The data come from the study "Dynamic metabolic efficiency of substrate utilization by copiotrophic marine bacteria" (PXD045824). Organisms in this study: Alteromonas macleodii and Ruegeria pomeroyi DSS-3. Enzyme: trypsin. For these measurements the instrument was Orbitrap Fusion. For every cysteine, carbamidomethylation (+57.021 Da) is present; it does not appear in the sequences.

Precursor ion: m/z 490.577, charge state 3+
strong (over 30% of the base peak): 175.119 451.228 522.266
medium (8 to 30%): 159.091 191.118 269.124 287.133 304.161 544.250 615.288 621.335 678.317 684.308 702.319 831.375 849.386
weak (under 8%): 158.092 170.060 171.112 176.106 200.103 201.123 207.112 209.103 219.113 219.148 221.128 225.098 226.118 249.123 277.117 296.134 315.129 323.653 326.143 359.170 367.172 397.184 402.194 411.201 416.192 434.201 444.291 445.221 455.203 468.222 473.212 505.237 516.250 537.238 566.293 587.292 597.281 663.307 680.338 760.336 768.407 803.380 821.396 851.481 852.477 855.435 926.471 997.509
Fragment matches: 175.12: y1; 304.16: y2; 451.23: y3; 226.12: y3++; 522.27: y4; 621.34: y5; 768.41: y6; 855.44: y7; 926.47: y8; 997.51: y9; 249.12: b2; 473.21: b4; 544.25: b5; 615.29: b6; 702.32: b7; 849.39: b8; 158.09: y1-NH3; 287.13: y2-NH3; 434.20: y3-NH3; 505.24: y4-NH3; 455.20: b4-H2O; 597.28: b6-H2O; 684.31: b7-H2O; 831.38: b8-H2O; 416.19: b8-H2O++; 221.13: a2; 445.22: a4; 587.29: a6; 821.40: a8; 171.11: int VA; 191.12: int AF-CO; 209.10: int HA; 219.11: int AF; 225.10: int SH; 277.12: int FE; 296.13: int SHA; 326.14: int TSH; 367.17: int SHAA; 397.18: int TSHA
Candidate peptides:
* FTSHAASFVAFER (99%)
Theoretical neutral mass: 1468.7099 Da; Cleavages seen: 10 of 12; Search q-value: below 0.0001; Protein: Sulfonate ABC transporter, periplasmic sulfonate-binding protein (SPO3620, Q5LME3); Taxon: Ruegeria pomeroyi; Precursor neutral mass: 1468.709 Da